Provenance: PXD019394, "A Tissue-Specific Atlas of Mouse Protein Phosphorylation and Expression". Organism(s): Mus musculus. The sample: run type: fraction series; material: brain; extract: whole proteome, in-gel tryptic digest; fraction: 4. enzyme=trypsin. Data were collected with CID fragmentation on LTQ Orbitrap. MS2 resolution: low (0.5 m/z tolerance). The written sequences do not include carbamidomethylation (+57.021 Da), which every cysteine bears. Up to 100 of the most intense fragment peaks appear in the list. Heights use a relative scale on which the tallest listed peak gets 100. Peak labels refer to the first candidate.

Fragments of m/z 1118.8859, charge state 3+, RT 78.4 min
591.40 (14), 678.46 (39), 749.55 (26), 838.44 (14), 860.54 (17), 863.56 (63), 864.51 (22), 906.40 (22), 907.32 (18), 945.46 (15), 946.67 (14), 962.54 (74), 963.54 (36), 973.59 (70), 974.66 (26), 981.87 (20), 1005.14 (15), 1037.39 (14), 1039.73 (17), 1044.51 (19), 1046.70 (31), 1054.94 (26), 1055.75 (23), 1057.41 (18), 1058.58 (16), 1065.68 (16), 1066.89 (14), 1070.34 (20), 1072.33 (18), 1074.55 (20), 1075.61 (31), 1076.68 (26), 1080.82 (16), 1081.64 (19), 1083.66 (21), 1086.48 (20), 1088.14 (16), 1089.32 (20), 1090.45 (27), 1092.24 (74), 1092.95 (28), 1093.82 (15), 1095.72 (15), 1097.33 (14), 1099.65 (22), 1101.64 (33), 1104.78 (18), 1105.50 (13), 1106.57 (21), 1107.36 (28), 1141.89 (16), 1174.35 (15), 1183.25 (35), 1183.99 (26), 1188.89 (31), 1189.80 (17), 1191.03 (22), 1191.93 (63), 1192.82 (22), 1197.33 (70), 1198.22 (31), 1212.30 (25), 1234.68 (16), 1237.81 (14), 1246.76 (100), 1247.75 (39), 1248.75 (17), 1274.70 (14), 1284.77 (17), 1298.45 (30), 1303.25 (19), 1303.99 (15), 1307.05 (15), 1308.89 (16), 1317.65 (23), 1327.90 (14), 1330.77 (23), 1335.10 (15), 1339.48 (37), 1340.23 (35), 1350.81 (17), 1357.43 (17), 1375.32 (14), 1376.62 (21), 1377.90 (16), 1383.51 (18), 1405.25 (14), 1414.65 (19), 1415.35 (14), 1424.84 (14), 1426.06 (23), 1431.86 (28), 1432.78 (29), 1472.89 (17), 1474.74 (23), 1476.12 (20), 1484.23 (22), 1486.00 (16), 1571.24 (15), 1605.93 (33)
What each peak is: y5 at 591.40; y6 +S at 678.46; y7 +A at 749.55; y8 +N at 863.56; y9 +V at 962.54; y10 +I at 1075.61; y12 +GN at 1246.76; y13 +A at 1317.65; y14 +N at 1431.86; y22 2+ at 1191.93; y25 2+ +FAI at 1357.43; b8 at 860.54; b9 +I at 973.59; b20 2+ at 1083.66; b22 2+ +NI at 1197.33; b24 2+ +VN at 1303.99; b25 2+ +A at 1339.48; y8 isotope at 864.51; y9 isotope at 963.54; b9 isotope at 974.66; y10 isotope at 1076.68; y12 isotope at 1247.75; y14 isotope at 1432.78
Peptide: SKPTDIFAIGFEEM(ox)VELNAGNIVNASTTNQK (confident, 99%)
Modified residues: oxidation on M14 | Formula: C145H232N38O51S | Error: -2.7 ppm | Bond coverage: 13 of 30 | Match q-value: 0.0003 | From protein: Synaptojanin-1 (Synj1, Q8CHC4) | Residues: 579-609 | Observed mass: 3353.636 Da